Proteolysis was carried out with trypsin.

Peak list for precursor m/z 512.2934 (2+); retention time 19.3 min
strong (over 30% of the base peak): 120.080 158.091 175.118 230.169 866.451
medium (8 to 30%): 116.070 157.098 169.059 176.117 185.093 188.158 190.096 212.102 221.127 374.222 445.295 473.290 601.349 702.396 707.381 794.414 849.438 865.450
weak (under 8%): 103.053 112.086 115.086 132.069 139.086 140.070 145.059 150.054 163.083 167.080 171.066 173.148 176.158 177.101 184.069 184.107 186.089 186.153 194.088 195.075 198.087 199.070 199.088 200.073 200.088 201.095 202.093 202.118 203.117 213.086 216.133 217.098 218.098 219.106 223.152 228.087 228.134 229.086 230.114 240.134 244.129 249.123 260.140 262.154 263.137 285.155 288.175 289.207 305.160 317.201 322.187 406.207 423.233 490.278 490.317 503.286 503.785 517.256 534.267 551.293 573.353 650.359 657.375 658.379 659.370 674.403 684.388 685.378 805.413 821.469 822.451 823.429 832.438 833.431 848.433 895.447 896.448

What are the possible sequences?
[+229.1629]-SGVQTFR
Match confidence: 0.99
Not ruled out: none close

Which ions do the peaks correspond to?
175.118 (y1), 322.187 (y2), 423.233 (y3), 551.293 (y4), 650.359 (y5), 707.381 (y6), 317.201 (b1), 374.222 (b2), 473.290 (b3), 601.349 (b4), 702.396 (b5), 158.091 (y1-17), 305.160 (y2-17), 406.207 (y3-17), 534.267 (y4-17), 684.388 (b5-18), 832.438 (b6-17), 289.207 (a1), 445.295 (a3), 573.353 (a4), 674.403 (a5), 503.286 (precursor-18^2+), 157.098 (internal GV), 202.118 (internal QT-28), 212.102 (internal QT-18), 221.127 (internal TF-28), 228.134 (internal VQ), 230.114 (internal QT), 249.123 (internal TF), 285.155 (internal GVQ), 112.086 (imm. R-17), 120.080 (imm. F), 230.169 (tag ion), 503.785 (precursor-18^2+ M+1)